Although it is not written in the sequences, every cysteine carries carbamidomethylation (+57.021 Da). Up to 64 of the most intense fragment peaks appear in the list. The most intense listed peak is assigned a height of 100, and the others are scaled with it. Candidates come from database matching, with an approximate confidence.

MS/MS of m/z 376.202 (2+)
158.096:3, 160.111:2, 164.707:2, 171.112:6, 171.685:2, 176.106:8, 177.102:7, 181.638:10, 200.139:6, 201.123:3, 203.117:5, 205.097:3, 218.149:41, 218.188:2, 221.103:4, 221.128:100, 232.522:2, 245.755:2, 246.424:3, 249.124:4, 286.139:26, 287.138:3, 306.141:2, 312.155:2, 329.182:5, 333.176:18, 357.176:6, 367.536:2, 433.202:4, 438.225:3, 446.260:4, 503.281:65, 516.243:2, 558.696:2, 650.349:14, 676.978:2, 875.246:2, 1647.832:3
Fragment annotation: y2 +AK 218.149, y3 +D 333.176, y4 +L 446.260, y5 +G 503.281, y6 +F 650.349, b2 +TF 249.124, b3 +G 306.141, y2-H2O 200.139, y2-NH3 201.123, b5-H2O 516.243, a2 221.128, internal GL 171.112, internal FG-CO 177.102, internal FG 205.097, internal GLD 286.139, internal GLDA 357.176
Call: TFGLDAK, confident, 99%
PTMs: none | Calculated monoisotopic mass: 750.3912 Da | Bonds covered: 5 of 6 | Organism: Saccharomyces cerevisiae | Neutral mass: 750.389 Da | Termini: one end was not made by the enzyme | Stretches of unproven order: A6-K7

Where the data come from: Organism(s): Saccharomyces cerevisiae. Conditions of this sample: strain: BY4741; material: isolated vacuoles; genotype: vps35 deletion; time: stationary phase. Cleavage enzyme: trypsin. Fragmentation: HCD; instrument: Orbitrap Eclipse.